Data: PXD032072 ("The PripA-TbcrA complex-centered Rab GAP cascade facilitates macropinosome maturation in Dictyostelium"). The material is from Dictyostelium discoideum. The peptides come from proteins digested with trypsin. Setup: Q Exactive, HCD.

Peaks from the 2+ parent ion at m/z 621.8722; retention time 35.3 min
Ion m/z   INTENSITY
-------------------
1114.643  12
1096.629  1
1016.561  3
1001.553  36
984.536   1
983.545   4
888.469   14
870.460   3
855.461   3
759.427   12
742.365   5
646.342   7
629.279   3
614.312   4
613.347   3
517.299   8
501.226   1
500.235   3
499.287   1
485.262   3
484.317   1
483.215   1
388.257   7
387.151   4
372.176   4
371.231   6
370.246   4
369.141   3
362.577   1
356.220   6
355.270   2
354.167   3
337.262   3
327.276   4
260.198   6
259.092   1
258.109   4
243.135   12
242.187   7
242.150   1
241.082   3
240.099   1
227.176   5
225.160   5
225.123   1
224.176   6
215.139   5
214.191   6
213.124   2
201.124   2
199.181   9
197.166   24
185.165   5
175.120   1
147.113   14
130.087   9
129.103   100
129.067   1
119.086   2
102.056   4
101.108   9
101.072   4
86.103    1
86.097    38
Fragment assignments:
ion	m/z
y(1) +K	147.11
y(2) +L	260.20
b(2) +LE	243.14
b(3) +L	356.22
b(4) +E	485.26
b(5) +E	614.31
b(6) +Q	742.37
b(8) +LK	983.55
b(9) +L	1096.63
y(1)-H2O	129.10
y(1)-NH3	130.09
y(2)-H2O	242.19
y(6)-NH3(2+)	371.23
b(2)-H2O	225.12
a(2)	215.14
ELE-H2O internal	354.17
LKL internal	355.27
EEQ-H2O internal	369.14
QLK internal	370.25
ELE internal	372.18
EEQ internal	387.15
EQLK internal	499.29
LEEQ internal	500.24
immonium L/I	86.10
immonium Q	101.07
immonium K	101.11
immonium E	102.06
Proposed sequence: LELEEQLKLK
Confidence: high, 98%
Mods: none; Molecular formula: C56H99N13O18; Calculated mass: 1241.7231 Da; Share of listed intensity explained: 56%; Backbone bonds with an ion: 7 of 9; Neutral mass: 1241.730 Da; Specificity: one end was not made by the enzyme; Residues the ladder does not order: L1-E2, L7-K8